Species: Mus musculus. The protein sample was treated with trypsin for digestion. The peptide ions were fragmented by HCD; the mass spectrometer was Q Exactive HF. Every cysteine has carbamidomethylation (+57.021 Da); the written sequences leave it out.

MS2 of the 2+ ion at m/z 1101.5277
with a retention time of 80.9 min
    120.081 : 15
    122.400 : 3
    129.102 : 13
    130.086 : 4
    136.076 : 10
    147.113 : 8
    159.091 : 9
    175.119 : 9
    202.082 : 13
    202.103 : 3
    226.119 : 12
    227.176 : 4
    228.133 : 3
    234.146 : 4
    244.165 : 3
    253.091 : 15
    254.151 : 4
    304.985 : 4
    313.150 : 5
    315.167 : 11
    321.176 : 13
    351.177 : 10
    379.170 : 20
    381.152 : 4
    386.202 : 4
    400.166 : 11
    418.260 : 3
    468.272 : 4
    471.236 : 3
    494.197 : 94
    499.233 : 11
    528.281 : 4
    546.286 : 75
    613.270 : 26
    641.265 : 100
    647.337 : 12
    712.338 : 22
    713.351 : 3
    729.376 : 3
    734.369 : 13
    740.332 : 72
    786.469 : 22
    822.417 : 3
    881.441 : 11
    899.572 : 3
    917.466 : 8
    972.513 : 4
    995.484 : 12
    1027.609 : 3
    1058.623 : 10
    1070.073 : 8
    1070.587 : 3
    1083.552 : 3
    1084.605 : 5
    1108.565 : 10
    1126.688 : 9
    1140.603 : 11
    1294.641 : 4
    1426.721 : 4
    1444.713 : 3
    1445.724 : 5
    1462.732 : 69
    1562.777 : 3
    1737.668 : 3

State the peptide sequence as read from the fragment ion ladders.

The precursor is at m/z 1101.5277, its charge is 2+, and its neutral mass is 2201.041 Da.

Here is the y series, read from the C-terminus and starting from water plus a proton (19.018):
y1 147.113: +128.095 = K
y2 234.146: +87.033 = S
y3 321.176: +87.030 = S
y5 546.286: +225.110 = a gap that fits P + Q (order open)
y6 647.337: +101.051 = T
y7 734.369: +87.032 = S
y8 881.441: +147.072 = F
y9 995.484: +114.043 = N
y10 1108.565: +113.081 = L/I
y11 1294.641: +186.076 = W
y13 1462.732: +168.091 = a gap that fits A + P (order open)
Whole peptide (MH+) minus the last y ion: 739.32 = a gap of unknown composition

The b series is read from the N-terminus and starts from a proton (1.007):
b? 379.170: +378.163 = a gap of unknown composition
b? 494.197: +115.027 = D
b? 641.265: +147.068 = F
b? 740.332: +99.067 = V

Partial sequence: [378.163 Da]DFV[168.091 Da]WLNFST[225.110 Da]SSK. L is written for L/I.

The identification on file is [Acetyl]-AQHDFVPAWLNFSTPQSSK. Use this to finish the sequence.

- [Acetyl]-AQH: calculated 378.165, observed 378.163
- PA: calculated 168.090, observed 168.091
- PQ: calculated 225.111, observed 225.110
Total: 2201.054 Da calculated, 2201.041 Da from the precursor.

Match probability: 0.99
Fragment ions:
  641.27 b5
  494.20 b4
  546.29 y5
  740.33 b6
  1462.73 y13
  613.27 a5
  712.34 a6
  379.17 b3
  120.08 immonium F
  253.09 HD internal
  734.37 y7
  129.10 y1-H2O
  321.18 y3
  226.12 PQ internal
  647.34 y6
  995.48 y9
  881.44 y8
  499.23 HDFV internal
  1108.57 y10
  351.18 a3
  159.09 immonium W
  147.11 y1
  1445.72 y13-NH3
  313.15 PQS internal
  130.09 y1-NH3
  234.15 y2
  1294.64 y11
  528.28 y5-H2O
  381.15 QHD internal
  729.38 PAWLNF internal
  228.13 LN internal
  1444.71 y13-H2O